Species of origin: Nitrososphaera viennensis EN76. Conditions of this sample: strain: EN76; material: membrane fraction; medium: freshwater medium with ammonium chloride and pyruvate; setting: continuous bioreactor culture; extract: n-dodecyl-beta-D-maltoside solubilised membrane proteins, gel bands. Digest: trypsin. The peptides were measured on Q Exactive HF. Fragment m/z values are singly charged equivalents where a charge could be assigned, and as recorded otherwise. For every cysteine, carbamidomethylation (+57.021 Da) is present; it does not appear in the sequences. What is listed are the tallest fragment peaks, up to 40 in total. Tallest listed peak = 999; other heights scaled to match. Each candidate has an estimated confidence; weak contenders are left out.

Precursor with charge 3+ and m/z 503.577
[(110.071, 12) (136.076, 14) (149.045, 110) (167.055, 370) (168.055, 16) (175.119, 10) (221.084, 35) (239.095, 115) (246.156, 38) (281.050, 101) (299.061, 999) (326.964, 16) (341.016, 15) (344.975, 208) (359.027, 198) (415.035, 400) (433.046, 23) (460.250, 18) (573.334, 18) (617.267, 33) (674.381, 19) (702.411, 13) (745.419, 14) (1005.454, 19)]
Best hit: HASTYGM[+15.9949]ATLVDAR, probable
Formula: C63H101N19O22S
Calculated monoisotopic mass: 1507.7089 Da
Matched intensity: 6%
Cleavages seen: 7 of 13
Protein match: Phosphoglycerate kinase (pgk, A0A060HG26)
Location: 159-172
Observed mass: 1507.709 Da
Residues the ladder does not order: H1-G6, V11-D12
Peak annotations: 246.16: y2; 617.27: b6; 674.38: y6; 460.25: y4; 573.33: y5; 745.42: y7; 136.08: immonium Y; 110.07: immonium H; 175.12: y1